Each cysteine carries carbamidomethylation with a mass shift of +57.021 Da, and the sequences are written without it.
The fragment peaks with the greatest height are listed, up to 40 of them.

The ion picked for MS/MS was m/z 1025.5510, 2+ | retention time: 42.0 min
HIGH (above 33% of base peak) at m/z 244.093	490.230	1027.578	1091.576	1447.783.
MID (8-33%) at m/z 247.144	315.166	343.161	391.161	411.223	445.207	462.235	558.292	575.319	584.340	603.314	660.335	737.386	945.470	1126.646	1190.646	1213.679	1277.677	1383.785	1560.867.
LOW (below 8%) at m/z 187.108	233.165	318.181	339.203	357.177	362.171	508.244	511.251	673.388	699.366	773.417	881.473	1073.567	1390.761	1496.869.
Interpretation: GADVFIGLSVPGTVTKDM[+15.9949]VK (0.99)
Modifications: oxidation on M18
Precursor error: +2.8 ppm
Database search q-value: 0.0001
Protein match: Malic protein NAD-binding protein (Cthe_0344, A3DCA3)
Organism: Acetivibrio thermocellus
Neutral mass: 2049.087 Da
Interpreted peaks: int. SV 187.108, b3 244.093, int. VF 247.144, a4 315.166, int. FIG 318.181, b4 343.161, int. DVF 362.171, a5 462.235, b5 490.230, y4 508.244, a6 575.319, int. PGTVTK 584.340, b6 603.314, b7 660.335, y6-CH4SO 673.388, y6 737.386, b8 773.417, y10-CH4SO 1027.578, y10-H2O 1073.567, y10 1091.576, y11-CH4SO 1126.646, y11 1190.646, y12-CH4SO 1213.679, y12 1277.677, y14-CH4SO 1383.785, y13 1390.761, y14 1447.783, y15-CH4SO 1496.869, y15 1560.867

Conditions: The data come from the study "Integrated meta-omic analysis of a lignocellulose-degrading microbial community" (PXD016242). Experimental condition: organism: SEM1b microbial consortium (Ruminiclostridium thermocellum, Coprothermobacter proteolyticus, Methanothermobacter thermautotrophicus and others); material: cells from culture; medium: spruce cellulose medium; time: 23 h. The proteins had been digested by trypsin. Setup: Q Exactive, HCD.